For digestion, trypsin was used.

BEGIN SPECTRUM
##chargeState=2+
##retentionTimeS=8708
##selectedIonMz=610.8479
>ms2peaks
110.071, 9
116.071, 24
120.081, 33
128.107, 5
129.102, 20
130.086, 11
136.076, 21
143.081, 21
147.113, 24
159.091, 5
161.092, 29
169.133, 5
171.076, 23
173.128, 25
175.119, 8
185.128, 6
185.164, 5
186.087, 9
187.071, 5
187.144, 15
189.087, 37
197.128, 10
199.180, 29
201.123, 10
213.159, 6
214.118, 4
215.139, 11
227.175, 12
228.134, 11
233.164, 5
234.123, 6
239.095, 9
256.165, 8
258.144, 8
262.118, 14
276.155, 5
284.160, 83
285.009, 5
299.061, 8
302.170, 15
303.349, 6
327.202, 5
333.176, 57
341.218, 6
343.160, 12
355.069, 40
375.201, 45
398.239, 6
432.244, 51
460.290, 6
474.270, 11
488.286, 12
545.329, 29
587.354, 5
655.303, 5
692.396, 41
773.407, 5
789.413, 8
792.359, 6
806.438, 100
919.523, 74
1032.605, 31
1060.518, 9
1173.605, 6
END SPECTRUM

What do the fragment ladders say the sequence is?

Given a precursor m/z of 610.8479 and a charge of 2+, the neutral mass equals 1219.681 Da.

y-ion series, C-terminus onward, starting at 19.018 (water plus a proton):
y1 147.113: +128.095 = K
y2 276.155: +129.042 = E
y3 333.176: +57.021 = G
y4 432.244: +99.068 = V
y5 545.329: +113.085 = L/I
y6 692.396: +147.067 = F
y7 806.438: +114.042 = N
y8 919.523: +113.085 = L/I
y9 1032.605: +113.082 = L/I
Last y ion to whole peptide (MH+): 188.08 = a gap, perhaps S + T

With a proton (1.007) as the starting point, the b ladder from the N-terminus reads:
b2 189.087: +188.080 = a gap, perhaps G + M, or S + T
b3 302.170: +113.083 = L/I

These steps get as far as <188.080>LLNFLVGEK, leaving the gaps open. Read L as L or I.

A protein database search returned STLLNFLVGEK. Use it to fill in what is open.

ST weighs 188.080, for the gap of 188.080.
The peptide's calculated mass is 1219.681 Da.

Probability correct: 0.99
Annotated peaks:
* 147.113 = y1
* 276.155 = y2
* 333.176 = y3
* 432.244 = y4
* 545.329 = y5
* 692.396 = y6
* 806.438 = y7
* 919.523 = y8
* 1032.605 = y9
* 189.087 = b2
* 302.170 = b3
* 129.102 = y1-H2O
* 130.086 = y1-NH3
* 258.144 = y2-H2O
* 789.413 = y7-NH3
* 171.076 = b2-H2O
* 284.160 = b3-H2O
* 161.092 = a2
* 185.164 = int(LV-CO)
* 187.071 = int(GE)
* 187.144 = int(TL-CO)
* 197.128 = int(TL-H2O)
* 199.180 = int(LL-CO)
* 213.159 = int(LV)
* 215.139 = int(TL)
* 227.175 = int(LL)
* 228.134 = int(LN)
* 234.123 = int(NF-CO)
* 262.118 = int(NF)
* 341.218 = int(LLN)
* 375.201 = int(LNF)
* 474.270 = int(NFLV)
* 488.286 = int(LLNF)
* 120.081 = imm F